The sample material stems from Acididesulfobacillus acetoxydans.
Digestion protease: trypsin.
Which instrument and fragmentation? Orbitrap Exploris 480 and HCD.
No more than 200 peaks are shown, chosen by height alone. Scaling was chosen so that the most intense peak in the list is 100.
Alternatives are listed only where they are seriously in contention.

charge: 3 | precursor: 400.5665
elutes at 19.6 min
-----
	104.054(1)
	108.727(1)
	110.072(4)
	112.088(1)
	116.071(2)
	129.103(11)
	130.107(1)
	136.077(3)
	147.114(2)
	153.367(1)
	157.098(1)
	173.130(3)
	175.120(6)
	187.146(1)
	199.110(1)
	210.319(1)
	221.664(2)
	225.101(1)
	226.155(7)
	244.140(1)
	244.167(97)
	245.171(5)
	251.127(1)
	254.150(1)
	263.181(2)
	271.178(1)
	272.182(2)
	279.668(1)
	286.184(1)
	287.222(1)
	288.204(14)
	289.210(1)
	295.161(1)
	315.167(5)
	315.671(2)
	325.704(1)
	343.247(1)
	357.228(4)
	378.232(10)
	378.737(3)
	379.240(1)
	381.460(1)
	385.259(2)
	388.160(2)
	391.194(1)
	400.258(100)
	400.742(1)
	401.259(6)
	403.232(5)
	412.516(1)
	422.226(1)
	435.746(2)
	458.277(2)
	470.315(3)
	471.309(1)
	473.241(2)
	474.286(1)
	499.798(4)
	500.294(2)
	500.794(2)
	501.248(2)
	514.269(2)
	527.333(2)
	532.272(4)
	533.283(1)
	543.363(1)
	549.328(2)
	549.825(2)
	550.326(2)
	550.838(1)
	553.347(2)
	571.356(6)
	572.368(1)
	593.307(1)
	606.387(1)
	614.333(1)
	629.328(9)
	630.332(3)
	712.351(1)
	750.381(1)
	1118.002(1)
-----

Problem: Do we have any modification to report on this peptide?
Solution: Modifications to report: none.

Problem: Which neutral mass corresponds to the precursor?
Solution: It comes to 1198.678 Da, via (m/z − 1.00728) × 3.

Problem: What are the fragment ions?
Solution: 112.088 is Imm-R-NH3, 173.130 is a2, 175.120 is y1, 271.178 is y2-NH3, 286.184 is b5²⁺, 288.204 is y2, 289.210 is y2 isotope, 315.167 is y5²⁺, 315.671 is y5²⁺ isotope, 325.704 is b6-H2O²⁺, 357.228 is b3, 403.232 is y3, 422.226 is y7²⁺, 470.315 is b4, 514.269 is y4-H2O, 532.272 is y4, 543.363 is a5, 553.347 is b5-H2O, 571.356 is b5, 629.328 is y5, 630.332 is y5 isotope, 712.351 is y6-H2O

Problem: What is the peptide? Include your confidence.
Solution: SLRITPEDLR
Estimated confidence: 0.99

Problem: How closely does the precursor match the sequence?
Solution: Compared with the calculated m/z (400.5629), the error amounts to +8.9 ppm.

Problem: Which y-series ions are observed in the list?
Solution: y1, y2, y3, y4, y5 and y7.